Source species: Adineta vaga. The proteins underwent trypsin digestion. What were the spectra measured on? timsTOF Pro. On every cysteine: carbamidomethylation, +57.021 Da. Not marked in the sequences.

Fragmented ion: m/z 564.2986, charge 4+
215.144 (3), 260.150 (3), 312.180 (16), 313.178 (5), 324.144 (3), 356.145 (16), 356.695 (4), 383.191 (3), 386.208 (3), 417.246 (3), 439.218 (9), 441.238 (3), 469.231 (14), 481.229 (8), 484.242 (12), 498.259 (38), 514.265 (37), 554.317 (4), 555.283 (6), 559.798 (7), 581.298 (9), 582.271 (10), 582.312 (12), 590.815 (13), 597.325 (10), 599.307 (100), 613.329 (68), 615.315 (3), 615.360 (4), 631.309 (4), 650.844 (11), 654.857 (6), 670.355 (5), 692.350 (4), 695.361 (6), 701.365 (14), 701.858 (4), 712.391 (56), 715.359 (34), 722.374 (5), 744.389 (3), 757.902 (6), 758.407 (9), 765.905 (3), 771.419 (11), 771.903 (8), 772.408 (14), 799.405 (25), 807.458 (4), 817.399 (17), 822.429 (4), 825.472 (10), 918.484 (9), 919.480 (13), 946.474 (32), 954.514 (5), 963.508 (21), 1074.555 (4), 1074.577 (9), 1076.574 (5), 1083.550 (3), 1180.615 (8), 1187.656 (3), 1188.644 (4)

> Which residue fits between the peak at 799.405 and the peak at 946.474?
Taking the difference yields 147.069, in agreement with phenylalanine (F), residue mass 147.068.

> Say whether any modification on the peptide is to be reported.
None.

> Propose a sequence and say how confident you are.
REIDVWFKPEEILTWHR
Probability correct: 99%

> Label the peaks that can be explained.
312.180: y2; 498.259: y3; 599.307: y4; 712.391: y5; 356.695: y5++; 825.472: y6; 954.514: y7; 1083.550: y8; 1180.615: y9; 590.815: y9++; 654.857: y10++; 514.265: b4; 613.329: b5; 799.405: b6; 946.474: b7; 1074.577: b8; 650.844: b10++; 715.359: b11++; 771.903: b12++; 481.229: y3-NH3; 581.298: y4-H2O; 582.271: y4-NH3; 695.361: y5-NH3; 807.458: y6-H2O; 919.480: y14-H2O++; 963.508: b15-NH3++; 771.419: a6; 918.484: a7; 559.798: prec-H2O++++; 324.144: internal-WH; 356.145: internal-PEE; 469.231: internal-PEEI; 484.242: internal-KPEE; 582.312: internal-PEEIL; 772.408: b12++ M+1

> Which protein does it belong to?
Nucleoside diphosphate kinase (EDS130_LOCUS18344, A0A814LTX5, Adineta ricciae), residues 129 to 145 (other genes whose proteins hold it: 1).

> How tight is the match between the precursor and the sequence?
The calculated value is m/z 564.2996, and the resulting error is -1.9 ppm.